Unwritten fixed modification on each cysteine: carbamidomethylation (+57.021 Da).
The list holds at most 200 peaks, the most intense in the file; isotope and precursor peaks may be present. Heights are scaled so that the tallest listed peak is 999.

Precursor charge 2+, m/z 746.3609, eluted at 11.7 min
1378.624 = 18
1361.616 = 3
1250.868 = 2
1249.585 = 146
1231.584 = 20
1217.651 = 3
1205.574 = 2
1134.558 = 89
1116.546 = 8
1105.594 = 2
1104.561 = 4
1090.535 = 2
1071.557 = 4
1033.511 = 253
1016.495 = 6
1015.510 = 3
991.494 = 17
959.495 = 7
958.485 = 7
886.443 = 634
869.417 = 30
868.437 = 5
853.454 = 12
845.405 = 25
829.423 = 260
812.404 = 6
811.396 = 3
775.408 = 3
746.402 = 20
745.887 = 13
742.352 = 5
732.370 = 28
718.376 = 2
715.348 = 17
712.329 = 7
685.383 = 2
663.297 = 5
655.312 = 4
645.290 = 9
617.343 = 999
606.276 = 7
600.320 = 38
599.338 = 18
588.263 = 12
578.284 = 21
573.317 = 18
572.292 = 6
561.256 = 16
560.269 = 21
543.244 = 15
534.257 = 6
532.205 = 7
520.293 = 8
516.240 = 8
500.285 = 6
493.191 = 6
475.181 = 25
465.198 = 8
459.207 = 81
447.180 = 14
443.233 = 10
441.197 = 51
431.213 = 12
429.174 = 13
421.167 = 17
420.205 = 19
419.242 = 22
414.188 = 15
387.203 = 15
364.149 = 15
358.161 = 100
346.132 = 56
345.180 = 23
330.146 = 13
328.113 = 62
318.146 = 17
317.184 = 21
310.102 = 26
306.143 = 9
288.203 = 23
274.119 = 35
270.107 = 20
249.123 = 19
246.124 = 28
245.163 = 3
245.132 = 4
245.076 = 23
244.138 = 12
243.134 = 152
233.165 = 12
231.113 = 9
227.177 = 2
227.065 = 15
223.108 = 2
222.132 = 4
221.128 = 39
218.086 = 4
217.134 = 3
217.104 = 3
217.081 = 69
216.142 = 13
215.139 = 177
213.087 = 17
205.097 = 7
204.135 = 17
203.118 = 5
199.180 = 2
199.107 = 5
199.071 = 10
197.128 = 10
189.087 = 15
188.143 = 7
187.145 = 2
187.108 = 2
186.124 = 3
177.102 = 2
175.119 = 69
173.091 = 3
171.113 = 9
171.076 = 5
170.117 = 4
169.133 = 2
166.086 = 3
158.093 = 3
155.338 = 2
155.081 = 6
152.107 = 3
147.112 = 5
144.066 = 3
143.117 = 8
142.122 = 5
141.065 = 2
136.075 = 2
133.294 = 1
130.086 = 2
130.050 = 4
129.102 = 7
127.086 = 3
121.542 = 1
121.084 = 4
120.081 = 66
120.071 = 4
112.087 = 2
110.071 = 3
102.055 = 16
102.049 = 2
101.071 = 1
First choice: LEDTFGPDPTMIR
Posterior probability: 99%
Not ruled out: n/a
Mods: none; Elemental formula: C65H102N16O22S; Calculated mass: 1490.7075 Da; Mass error: -0.2 ppm; Backbone bonds with an ion: 12 of 12; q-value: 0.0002
Peak annotations:
mz,ion
617.343,y5
886.443,y8
829.423,y7
1033.511,y9
215.139,a2
243.134,b2
1249.585,y11
358.161,b3
1134.558,y10
459.207,b4
175.119,y1
217.081,int DT
120.081,F immonium
441.197,b4-H2O
221.128,int TF-CO
600.320,y5-NH3
869.417,y8-NH3
732.370,y6
288.203,y2
245.076,int ED
419.242,y3
578.284,a5
270.107,int GPD
1231.584,y11-H2O
249.123,int TF
599.338,y5-H2O
1378.624,y12
213.087,int PD
715.348,y6-NH3
102.055,E immonium
189.087,int DT-CO
227.065,int ED-H2O
364.149,int DTF
330.146,int PTM
216.142,a2 13C
431.213,a4
588.263,b5-H2O
244.138,b2 13C
443.233,int PTMI
199.071,int DT-H2O
231.113,int TF-H2O
306.143,int TFG
645.290,b6-H2O
171.113,int PT-CO
520.293,y4
1116.546,y10-H2O
205.097,int FG
606.276,b5
812.404,y7-NH3
155.081,int GP
493.191,int EDTF
868.437,y8-H2O
663.297,b6
199.107,int PT
222.132,int TF-CO 13C
121.084,F immonium 13C
655.312,int PDPTMI
218.086,int DT 13C
245.132,int MI
217.134,int MI-CO
1015.510,y9-H2O
127.086,int GP-CO
158.093,y1-NH3
177.102,int FG-CO
112.087,R-NH3 immonium

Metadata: Experimental condition: material: cells. Protein cleavage by trypsin. For these measurements the instrument was Orbitrap Fusion Lumos.